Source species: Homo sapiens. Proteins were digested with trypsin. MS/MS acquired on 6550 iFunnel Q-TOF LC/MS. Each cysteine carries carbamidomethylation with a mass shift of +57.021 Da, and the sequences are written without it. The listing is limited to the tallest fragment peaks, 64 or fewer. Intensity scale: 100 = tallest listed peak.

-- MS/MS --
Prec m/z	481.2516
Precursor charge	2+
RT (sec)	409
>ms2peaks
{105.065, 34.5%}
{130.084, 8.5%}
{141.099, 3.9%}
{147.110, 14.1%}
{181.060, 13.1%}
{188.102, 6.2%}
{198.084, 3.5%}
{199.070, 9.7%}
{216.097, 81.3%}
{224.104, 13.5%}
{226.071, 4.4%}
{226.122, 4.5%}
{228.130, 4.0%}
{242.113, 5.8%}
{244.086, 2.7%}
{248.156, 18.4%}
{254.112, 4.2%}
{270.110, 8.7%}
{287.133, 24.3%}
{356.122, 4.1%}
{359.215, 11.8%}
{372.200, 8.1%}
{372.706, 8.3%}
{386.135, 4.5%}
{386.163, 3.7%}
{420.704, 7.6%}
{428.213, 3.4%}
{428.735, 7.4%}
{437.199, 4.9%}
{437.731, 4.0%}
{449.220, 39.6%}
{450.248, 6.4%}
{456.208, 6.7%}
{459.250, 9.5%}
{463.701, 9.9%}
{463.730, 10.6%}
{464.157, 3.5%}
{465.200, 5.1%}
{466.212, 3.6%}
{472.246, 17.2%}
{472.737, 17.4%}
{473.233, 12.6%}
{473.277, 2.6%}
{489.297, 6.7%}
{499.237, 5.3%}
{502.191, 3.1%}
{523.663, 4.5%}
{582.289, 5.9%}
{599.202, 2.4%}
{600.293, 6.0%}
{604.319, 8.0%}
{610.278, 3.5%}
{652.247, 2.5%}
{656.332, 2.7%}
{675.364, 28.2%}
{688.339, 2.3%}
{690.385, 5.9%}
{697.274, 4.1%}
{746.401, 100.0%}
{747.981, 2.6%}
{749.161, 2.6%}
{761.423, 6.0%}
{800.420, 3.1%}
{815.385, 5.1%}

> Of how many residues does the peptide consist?
A total of 9 residues.

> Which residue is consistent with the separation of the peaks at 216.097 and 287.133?
The interval measures 71.036 and matches alanine (A), residue mass 71.037.

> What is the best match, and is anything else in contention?
SQAADQITK
Confidence in the match: very strong

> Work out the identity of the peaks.
y7	746.401
b2	216.097
y6	675.364
b3	287.133
y2	248.156
parent-NH3(2+)	472.737
parent-H2O(2+)	472.246
y1	147.110
b2-NH3	199.070
b3-NH3	270.110
y1-NH3	130.084
y5	604.319
y8-H2O(2+)	428.735
y4	489.297
a2	188.102
b8	815.385
y8(2+)	437.731
int QAAD	386.163
b2-H2O	198.084
int ADQI	428.213

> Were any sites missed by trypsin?
There are none.